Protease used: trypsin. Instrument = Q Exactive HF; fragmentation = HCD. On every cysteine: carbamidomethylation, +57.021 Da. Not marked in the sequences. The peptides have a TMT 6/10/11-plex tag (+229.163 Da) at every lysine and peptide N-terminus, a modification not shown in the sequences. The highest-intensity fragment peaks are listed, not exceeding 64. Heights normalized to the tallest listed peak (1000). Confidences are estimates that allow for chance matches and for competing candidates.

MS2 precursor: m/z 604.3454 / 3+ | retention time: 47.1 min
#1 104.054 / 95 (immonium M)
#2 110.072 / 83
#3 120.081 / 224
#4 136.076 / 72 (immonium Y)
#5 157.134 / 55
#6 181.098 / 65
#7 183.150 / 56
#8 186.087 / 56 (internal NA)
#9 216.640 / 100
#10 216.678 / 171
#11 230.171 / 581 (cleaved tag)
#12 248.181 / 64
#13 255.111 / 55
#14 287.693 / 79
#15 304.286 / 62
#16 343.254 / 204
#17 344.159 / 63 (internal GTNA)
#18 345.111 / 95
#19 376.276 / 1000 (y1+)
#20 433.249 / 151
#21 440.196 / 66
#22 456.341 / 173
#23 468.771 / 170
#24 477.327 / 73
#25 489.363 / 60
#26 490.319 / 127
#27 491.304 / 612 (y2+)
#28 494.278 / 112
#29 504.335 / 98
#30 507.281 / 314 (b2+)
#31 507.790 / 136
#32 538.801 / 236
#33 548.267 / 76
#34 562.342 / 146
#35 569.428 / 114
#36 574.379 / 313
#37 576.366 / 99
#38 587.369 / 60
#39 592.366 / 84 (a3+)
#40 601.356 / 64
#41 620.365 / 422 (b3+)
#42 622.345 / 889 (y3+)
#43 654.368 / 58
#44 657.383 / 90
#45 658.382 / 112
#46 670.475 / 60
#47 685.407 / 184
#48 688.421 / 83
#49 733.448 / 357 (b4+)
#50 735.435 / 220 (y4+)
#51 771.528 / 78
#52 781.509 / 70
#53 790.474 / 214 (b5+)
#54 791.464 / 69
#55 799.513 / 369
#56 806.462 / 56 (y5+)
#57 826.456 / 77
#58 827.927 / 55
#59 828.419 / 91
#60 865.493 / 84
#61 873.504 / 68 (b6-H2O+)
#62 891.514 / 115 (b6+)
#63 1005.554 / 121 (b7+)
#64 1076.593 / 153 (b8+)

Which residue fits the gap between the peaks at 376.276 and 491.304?
The gap amounts to 115.028; the matching residue is aspartate (D) at residue mass 115.027.

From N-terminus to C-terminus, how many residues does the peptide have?
12 residues in total.

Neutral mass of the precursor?
In daltons, 1810.014, from (m/z − 1.00728) × 3.

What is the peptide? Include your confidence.
YNILGTNAIMDK (very high)

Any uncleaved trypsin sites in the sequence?
Zero.

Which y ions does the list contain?
y1, y2, y3, y4 and y5.

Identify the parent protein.
Heterogeneous nuclear ribonucleoprotein U-like 1 (Hnrnpul1, D4A962), residues 452 to 463.